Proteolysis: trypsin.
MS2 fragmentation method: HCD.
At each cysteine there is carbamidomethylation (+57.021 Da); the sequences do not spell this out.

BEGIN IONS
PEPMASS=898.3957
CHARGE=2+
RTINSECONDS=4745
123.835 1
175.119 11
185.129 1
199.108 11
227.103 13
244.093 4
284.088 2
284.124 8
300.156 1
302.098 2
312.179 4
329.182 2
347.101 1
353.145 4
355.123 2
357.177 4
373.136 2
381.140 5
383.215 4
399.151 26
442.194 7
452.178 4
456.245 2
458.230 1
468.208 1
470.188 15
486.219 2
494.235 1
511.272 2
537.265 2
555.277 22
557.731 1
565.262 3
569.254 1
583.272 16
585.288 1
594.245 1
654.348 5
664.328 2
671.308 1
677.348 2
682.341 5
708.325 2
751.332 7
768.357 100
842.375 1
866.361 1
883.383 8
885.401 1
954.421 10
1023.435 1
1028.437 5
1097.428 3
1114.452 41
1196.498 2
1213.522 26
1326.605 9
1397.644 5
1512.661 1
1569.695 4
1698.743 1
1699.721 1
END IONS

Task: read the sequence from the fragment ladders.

The neutral mass is 1794.777 Da for the 2+ precursor at m/z 898.3957.

Start at 19.018 (water plus a proton) and follow the y series from the C-terminus:
y1 175.119: +156.101 = R
y2 312.179: +137.060 = H
y3 383.215: +71.036 = A
y4 511.272: +128.057 = Q
y5 671.308: +160.036 = C(+57.02)
y6 768.357: +97.049 = P
y7 883.383: +115.026 = D
y8 954.421: +71.038 = A
y9 1114.452: +160.031 = C(+57.02)
y10 1213.522: +99.070 = V
y11 1326.605: +113.083 = L/I
y12 1397.644: +71.039 = A
y13 1512.661: +115.017 = D
y14 1569.695: +57.034 = G
y15 1698.743: +129.048 = E
Going from the last y ion to the whole peptide (MH+): 97.04 = P

b ladder as read from the N-terminus, with a proton (1.007) as the base:
b2 227.103: +226.096 = a gap consistent with E + P
b3 284.124: +57.021 = G
b4 399.151: +115.027 = D
b5 470.188: +71.037 = A
b6 583.272: +113.084 = L/I
b7 682.341: +99.069 = V
b8 842.375: +160.034 = C(+57.02)
b 1028.437: +186.062 = a gap consistent with W, or A + D, or E + G

Match: PEGDALVCADPCQAHR, calculated mass 1794.778 Da. The ladders do not distinguish L from I.

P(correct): 99%
Peaks accounted for:
  768.357 y6
  1114.452 y9
  1213.522 y10
  399.151 b4
  555.277 a6
  583.272 b6
  470.188 b5
  227.103 b2
  175.119 y1
  199.108 a2
  954.421 y8
  1326.605 y11
  284.124 b3
  883.383 y7
  751.332 y6-NH3
  442.194 a5
  1028.437 b10
  1397.644 y12
  654.348 a7
  682.341 b7
  381.140 b4-H2O
  452.178 b5-H2O
  1569.695 y14
  312.179 y2
  383.215 y3
  357.177 int. GDAL
  244.093 int. GDA
  565.262 b6-H2O
  1097.428 y9-NH3
  373.136 int. EGDA
  511.272 y4
  1196.498 y10-NH3
  302.098 int. EGD
  664.328 b7-H2O
  284.088 int. EGD-H2O
  594.245 int. PCQAH
  347.101 int. CAD
  671.308 y5
  185.129 int. AL
  866.361 y7-NH3
  1698.743 y15
  300.156 int. DAL
  557.731 y9(2+)
  1512.661 y13
  842.375 b8